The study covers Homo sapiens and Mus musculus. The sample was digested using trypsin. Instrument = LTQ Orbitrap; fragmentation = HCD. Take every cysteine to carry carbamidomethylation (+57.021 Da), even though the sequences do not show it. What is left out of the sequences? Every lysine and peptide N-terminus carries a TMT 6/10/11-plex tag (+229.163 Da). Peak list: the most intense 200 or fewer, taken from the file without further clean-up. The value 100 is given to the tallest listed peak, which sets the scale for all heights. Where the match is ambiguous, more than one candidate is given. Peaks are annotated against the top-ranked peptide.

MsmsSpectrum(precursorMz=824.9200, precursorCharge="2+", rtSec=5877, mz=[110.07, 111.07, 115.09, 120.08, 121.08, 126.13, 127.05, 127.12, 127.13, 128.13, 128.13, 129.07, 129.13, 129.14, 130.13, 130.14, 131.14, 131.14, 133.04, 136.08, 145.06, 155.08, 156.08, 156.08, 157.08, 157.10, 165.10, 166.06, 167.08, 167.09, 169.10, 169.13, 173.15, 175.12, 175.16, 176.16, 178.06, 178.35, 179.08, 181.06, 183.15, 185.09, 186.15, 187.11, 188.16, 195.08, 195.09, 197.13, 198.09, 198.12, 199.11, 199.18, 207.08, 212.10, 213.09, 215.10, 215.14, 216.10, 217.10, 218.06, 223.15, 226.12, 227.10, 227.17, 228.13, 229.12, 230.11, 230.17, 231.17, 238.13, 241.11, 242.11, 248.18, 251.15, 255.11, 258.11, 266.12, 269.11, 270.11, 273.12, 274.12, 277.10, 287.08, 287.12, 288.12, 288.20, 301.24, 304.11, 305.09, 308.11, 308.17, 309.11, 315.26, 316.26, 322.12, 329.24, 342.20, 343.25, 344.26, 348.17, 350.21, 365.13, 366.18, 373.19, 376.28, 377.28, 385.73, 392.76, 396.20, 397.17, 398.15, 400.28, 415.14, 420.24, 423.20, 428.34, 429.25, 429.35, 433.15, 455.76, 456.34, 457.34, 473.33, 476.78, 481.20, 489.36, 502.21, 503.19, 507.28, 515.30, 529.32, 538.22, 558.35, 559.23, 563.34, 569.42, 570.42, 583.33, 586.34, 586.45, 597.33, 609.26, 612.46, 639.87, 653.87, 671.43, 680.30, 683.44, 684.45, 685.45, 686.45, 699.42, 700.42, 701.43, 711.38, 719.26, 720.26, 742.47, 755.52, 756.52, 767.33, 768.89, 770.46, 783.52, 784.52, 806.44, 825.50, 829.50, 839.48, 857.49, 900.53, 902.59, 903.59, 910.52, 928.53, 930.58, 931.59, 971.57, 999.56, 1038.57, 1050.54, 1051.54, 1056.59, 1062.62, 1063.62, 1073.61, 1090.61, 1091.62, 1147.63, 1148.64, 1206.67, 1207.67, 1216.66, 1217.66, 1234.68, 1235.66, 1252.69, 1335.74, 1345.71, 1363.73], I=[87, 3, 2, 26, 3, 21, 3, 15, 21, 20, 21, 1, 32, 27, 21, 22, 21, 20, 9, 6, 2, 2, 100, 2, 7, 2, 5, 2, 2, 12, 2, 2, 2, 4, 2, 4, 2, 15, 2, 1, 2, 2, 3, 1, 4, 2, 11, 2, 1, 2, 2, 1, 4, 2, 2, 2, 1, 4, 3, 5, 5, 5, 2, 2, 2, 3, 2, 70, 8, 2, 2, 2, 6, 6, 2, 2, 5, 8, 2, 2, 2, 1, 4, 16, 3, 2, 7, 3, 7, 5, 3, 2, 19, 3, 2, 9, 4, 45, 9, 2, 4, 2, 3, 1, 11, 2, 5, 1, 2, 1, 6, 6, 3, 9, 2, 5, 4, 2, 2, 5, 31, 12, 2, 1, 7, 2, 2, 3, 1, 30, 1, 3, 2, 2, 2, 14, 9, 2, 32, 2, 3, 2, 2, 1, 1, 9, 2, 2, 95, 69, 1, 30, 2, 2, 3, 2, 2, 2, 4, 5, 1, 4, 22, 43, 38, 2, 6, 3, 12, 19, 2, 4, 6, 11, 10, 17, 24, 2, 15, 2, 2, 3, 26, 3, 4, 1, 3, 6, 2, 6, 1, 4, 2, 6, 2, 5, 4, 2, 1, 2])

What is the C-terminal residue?
H, that is, histidine.

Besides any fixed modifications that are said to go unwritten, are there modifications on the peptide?
None to report.

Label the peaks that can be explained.
y1 +H (156.08), y2 +M (287.12), y4 +SQ (502.21), y5 +G (559.23), y6 +C (719.26), b1 +L (343.25), b2 +I (456.34), b3 +L (569.42), b4 +D (684.45), b5 +V (783.52), b6 +F (930.58), b7 +C (1090.61), b8 +G (1147.63), b9 +S (1234.68), y2-H2O (269.11), y3-H2O (397.17), y3-NH3 (398.15), b9-H2O (1216.66), b10-NH3 (1345.71), a1 (315.26), a2 (428.34), a5 (755.52), a6 (902.59), a7 (1062.62), a9 (1206.67), int(GS-H2O) (127.05), int(GS) (145.06), int(DV-CO) (187.11), int(SQ-H2O) (198.09), int(IL-CO) (199.18), int(DV) (215.10), int(SQ) (216.10), int(CG) (218.06), int(IL) (227.17), int(LD) (229.12), int(GSQ-H2O) (255.11), int(GSQ) (273.12), int(CGS-H2O) (287.08), int(CGS) (305.09), int(FC) (308.11), int(ILD) (342.20), int(FCG) (365.13), int(CGSQ) (433.15), imm H (110.07), imm F (120.08), imm C(cam) (133.04), tag ion (230.17), reporter (126.13), reporter (127.12), reporter (127.13), reporter (128.13), reporter (128.13), reporter (129.13), reporter (129.14), reporter (130.13), reporter (130.14), reporter (131.14), reporter (131.14), imm H M+1 (111.07), imm F M+1 (121.08), y1 M+1 (157.08), tag ion M+1 (231.17), y2-H2O M+1 (270.11), y2 M+1 (288.12), int(FC) M+1 (309.11), a1 M+1 (316.26), b1 M+1 (344.26), a2 M+1 (429.35), b2 M+1 (457.34), b3 M+1 (570.42), b4 M+1 (685.45), b4 M+2 (686.45), y6 M+1 (720.26), b5 M+1 (784.52)

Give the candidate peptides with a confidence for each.
- LILDVFCGSQMH	secure, 99%

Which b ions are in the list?
b1, b2, b3, b4, b5, b6, b7, b8 and b9.

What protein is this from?
Glucose-6-phosphate 1-dehydrogenase (G6PD, P11413, Homo sapiens), residues 440 to 451 (other genes whose proteins hold it: 1).

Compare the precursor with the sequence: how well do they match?
The calculated m/z is 824.9231, so the error is -3.7 ppm.